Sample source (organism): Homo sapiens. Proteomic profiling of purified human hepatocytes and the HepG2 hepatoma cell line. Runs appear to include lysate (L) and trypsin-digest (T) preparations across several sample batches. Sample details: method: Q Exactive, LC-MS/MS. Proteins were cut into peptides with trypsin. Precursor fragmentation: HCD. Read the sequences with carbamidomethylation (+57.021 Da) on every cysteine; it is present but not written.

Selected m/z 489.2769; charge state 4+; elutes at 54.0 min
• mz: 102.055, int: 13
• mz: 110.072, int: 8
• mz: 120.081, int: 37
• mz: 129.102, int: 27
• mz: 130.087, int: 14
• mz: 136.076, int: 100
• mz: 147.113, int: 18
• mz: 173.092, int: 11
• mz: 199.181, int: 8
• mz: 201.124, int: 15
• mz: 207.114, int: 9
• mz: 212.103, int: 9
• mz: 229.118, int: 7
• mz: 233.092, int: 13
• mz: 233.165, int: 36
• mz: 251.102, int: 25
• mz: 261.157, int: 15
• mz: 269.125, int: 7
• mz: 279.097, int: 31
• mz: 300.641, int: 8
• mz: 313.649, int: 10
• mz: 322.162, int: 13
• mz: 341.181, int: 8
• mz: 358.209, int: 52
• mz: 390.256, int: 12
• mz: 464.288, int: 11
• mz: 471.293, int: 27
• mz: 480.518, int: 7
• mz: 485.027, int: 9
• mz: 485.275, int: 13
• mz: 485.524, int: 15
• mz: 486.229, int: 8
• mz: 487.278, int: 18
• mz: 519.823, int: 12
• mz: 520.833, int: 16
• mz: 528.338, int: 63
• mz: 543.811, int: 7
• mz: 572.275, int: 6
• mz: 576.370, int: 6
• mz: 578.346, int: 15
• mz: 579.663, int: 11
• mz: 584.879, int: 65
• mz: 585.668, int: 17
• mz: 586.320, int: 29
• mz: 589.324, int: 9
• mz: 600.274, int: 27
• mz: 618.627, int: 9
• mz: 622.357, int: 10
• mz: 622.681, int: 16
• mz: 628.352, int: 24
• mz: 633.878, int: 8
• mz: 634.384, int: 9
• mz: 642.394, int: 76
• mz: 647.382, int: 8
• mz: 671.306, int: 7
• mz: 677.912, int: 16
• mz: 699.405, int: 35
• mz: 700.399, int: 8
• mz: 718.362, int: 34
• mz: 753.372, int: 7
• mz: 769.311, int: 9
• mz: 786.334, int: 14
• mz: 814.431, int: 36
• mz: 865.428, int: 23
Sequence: AERENADIIREQIRLK (0.90)
PTMs: none
Chemical formula: C82H144N28O27
Calculated monoisotopic mass: 1953.0756 Da
Error: +1.5 ppm
Backbone bonds with an ion: 7 of 15
Observed mass: 1953.078 Da
Interpreted peaks:
• mz: 102.055, int: 13 = Imm-E
• mz: 110.072, int: 8 = unknown
• mz: 120.081, int: 37 = unknown
• mz: 129.102, int: 27 = y1-H2O
• mz: 130.087, int: 14 = y1-NH3
• mz: 136.076, int: 100 = unknown
• mz: 147.113, int: 18 = y1
• mz: 173.092, int: 11 = a2
• mz: 199.181, int: 8 = unknown
• mz: 201.124, int: 15 = unknown
• mz: 207.114, int: 9 = unknown
• mz: 212.103, int: 9 = unknown
• mz: 229.118, int: 7 = unknown
• mz: 233.092, int: 13 = unknown
• mz: 233.165, int: 36 = unknown
• mz: 251.102, int: 25 = unknown
• mz: 261.157, int: 15 = unknown
• mz: 269.125, int: 7 = unknown
• mz: 279.097, int: 31 = unknown
• mz: 300.641, int: 8 = b5++
• mz: 313.649, int: 10 = unknown
• mz: 322.162, int: 13 = unknown
• mz: 341.181, int: 8 = unknown
• mz: 358.209, int: 52 = unknown
• mz: 390.256, int: 12 = y9+++
• mz: 464.288, int: 11 = unknown
• mz: 471.293, int: 27 = unknown
• mz: 480.518, int: 7 = unknown
• mz: 485.027, int: 9 = unknown
• mz: 485.275, int: 13 = unknown
• mz: 485.524, int: 15 = unknown
• mz: 486.229, int: 8 = b4
• mz: 487.278, int: 18 = unknown
• mz: 519.823, int: 12 = y8-NH3++
• mz: 520.833, int: 16 = unknown
• mz: 528.338, int: 63 = y8++
• mz: 543.811, int: 7 = unknown
• mz: 572.275, int: 6 = a5
• mz: 576.370, int: 6 = y9-NH3++
• mz: 578.346, int: 15 = unknown
• mz: 579.663, int: 11 = unknown
• mz: 584.879, int: 65 = y9++
• mz: 585.668, int: 17 = unknown
• mz: 586.320, int: 29 = unknown
• mz: 589.324, int: 9 = unknown
• mz: 600.274, int: 27 = b5
• mz: 618.627, int: 9 = unknown
• mz: 622.357, int: 10 = unknown
• mz: 622.681, int: 16 = unknown
• mz: 628.352, int: 24 = y15+++
• mz: 633.878, int: 8 = y10-NH3++
• mz: 634.384, int: 9 = y10-NH3++ M+1
• mz: 642.394, int: 76 = y10++
• mz: 647.382, int: 8 = unknown
• mz: 671.306, int: 7 = b6
• mz: 677.912, int: 16 = y11++
• mz: 699.405, int: 35 = unknown
• mz: 700.399, int: 8 = unknown
• mz: 718.362, int: 34 = unknown
• mz: 753.372, int: 7 = unknown
• mz: 769.311, int: 9 = b7-NH3
• mz: 786.334, int: 14 = b7
• mz: 814.431, int: 36 = unknown
• mz: 865.428, int: 23 = unknown